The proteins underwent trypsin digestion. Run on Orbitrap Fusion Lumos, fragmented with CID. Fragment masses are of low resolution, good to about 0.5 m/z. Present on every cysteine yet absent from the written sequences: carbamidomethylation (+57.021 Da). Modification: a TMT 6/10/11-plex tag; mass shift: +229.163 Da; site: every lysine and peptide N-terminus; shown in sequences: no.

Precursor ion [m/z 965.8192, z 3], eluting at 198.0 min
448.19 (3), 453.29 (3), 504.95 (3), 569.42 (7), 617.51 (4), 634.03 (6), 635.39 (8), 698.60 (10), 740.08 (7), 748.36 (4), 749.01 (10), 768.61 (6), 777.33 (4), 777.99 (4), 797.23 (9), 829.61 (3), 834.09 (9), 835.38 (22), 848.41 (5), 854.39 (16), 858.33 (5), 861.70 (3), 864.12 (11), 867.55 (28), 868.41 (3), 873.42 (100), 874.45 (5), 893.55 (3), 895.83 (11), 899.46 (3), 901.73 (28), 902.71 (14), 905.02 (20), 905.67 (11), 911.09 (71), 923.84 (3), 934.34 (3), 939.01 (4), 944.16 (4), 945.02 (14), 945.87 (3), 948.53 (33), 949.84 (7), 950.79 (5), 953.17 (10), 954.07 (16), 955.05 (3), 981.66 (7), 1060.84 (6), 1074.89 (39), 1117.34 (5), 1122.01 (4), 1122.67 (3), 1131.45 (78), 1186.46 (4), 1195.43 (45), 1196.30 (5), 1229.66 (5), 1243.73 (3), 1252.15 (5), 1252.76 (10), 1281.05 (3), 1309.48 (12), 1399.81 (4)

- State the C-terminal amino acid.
  F (phenylalanine).

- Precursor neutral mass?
  2894.436 Da, which is the difference m/z − 1.00728 multiplied by 3.

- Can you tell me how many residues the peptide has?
  The peptide is 24 residues long.

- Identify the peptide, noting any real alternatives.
  QVVSHDLEEETGLHTGWIQNGGLF
Match confidence: high

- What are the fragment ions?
    873.42 b(22)(3+)
  1131.45 b(18)(2+)
  911.09 b(23)(3+)
  1195.43 b(19)(2+)
  1074.89 b(17)(2+)
  835.38 b(20)(3+)
  854.39 b(21)(3+)
  1309.48 b(22)(2+)
  698.60 b(10)(2+)
  749.01 b(11)(2+)
  953.17 b(15)(2+)
  834.09 b(13)(2+)
  797.23 b(19)(3+)
  635.39 y(6)
  981.66 b(16)(2+)
  569.42 b(8)(2+)
  634.03 b(9)(2+)
  1252.15 b(20)(2+)
  1229.66 y(11)
  748.36 y(7)
  777.33 b(12)(2+)
  1399.81 y(13)
  934.34 y(8)
  504.95 b(7)(2+)

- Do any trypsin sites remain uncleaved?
  None.

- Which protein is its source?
  Sarcosine dehydrogenase, mitochondrial (Sardh, Q64380), residues 132 to 155.

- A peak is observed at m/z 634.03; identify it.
  That peak, m/z 634.03, is b(9)(2+): the first 9 residues (QVVSHDLEE), charge 2+.